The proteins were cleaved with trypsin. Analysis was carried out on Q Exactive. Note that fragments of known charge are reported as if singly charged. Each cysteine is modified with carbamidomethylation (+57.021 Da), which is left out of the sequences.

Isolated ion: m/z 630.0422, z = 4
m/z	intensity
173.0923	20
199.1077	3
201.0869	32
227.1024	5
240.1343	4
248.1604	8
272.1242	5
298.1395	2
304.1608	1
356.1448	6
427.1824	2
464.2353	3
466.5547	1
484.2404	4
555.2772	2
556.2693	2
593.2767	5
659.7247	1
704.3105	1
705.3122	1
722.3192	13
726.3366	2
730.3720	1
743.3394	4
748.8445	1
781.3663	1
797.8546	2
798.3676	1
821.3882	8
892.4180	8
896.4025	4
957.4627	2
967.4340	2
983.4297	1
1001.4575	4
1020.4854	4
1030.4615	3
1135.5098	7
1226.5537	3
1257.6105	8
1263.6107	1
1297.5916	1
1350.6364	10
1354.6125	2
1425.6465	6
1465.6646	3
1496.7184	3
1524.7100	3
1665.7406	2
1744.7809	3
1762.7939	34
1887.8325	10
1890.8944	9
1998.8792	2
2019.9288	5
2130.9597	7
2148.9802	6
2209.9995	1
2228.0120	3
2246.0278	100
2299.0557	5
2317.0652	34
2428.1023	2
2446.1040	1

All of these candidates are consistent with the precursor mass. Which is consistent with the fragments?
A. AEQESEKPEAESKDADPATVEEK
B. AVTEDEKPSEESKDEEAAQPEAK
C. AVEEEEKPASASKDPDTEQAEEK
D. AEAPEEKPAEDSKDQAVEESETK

The answer is AEAPEEKPAEDSKDQAVEESETK, option D.

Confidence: 0.99
Annotation: {"y20": 2246.0278, "y16": 1762.7939, "y21": 2317.0652, "b2": 201.0869, "a2": 173.0923, "y6": 722.3192, "y12": 1350.6364, "y17": 1890.8944, "y2": 248.1604, "y7": 821.3882, "y8": 892.4180, "y19-H2O": 2130.9597, "y10": 1135.5098, "y19": 2148.9802, "int(PEE)": 356.1448, "y18": 2019.9288, "b3": 272.1242, "y21-H2O": 2299.0557, "y5": 593.2767, "int(PE)": 227.1024, "y18-H2O^2+": 1001.4575, "y9": 1020.4854, "int(PEEK)": 484.2404, "y16-H2O": 1744.7809, "y20-H2O": 2228.0120, "y13": 1465.6646, "y4": 464.2353, "int(PE-CO)": 199.1077, "int(EAPE)": 427.1824, "y15": 1665.7406, "y22-H2O": 2428.1023, "int(EAP)": 298.1395, "y14^2+": 797.8546, "y6-H2O": 704.3105, "y11": 1263.6107, "y22": 2446.1040}